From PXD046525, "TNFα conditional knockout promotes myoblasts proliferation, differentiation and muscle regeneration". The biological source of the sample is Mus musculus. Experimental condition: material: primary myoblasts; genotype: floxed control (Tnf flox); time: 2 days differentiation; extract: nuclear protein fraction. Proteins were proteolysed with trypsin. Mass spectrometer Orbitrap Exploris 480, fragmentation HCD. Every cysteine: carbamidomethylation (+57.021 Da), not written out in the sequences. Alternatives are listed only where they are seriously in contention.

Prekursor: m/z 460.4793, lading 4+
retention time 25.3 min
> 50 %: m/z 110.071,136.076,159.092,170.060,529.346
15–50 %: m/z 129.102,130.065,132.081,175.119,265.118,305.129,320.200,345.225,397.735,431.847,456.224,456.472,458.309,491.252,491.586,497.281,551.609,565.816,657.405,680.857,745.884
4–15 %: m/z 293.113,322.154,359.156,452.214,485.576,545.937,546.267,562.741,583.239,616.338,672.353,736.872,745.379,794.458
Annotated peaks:
110.071	imm. H
136.076	imm. Y
159.092	imm. W
175.119	y(1)
265.118	internal YE-CO
293.113	internal YE
322.154	a(2)
345.225	y(3)
397.735	y(7)++
456.224	precursor-NH3++++
456.472	precursor-NH3++++ 13C
458.309	y(4)
497.281	y(9)++
529.346	y(5)
551.609	y(14)+++
565.816	y(10)++
583.239	b(9)-NH3++
616.338	y(11)++
657.405	y(6)
680.857	y(12)++
736.872	y(13)-NH3++
745.379	y(13)++
745.884	y(13)++ 13C
794.458	y(7)
Peptide candidates:
1. WYEETHAQHQALGIR (0.99)
Mods: none
Chemical formula: C82H119N25O24
Calculated mass: 1837.8860 Da
Precursor error: +1.1 ppm
Intensity explained: 65%
Backbone bonds with an ion: 12 of 14
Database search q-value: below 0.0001
Source protein: Microtubule-associated protein 1S (Map1s, Q8C052)
Position in protein: 937-951
Measured neutral mass: 1837.888 Da
Residues the ladder does not order: A7-Q8, G13-I14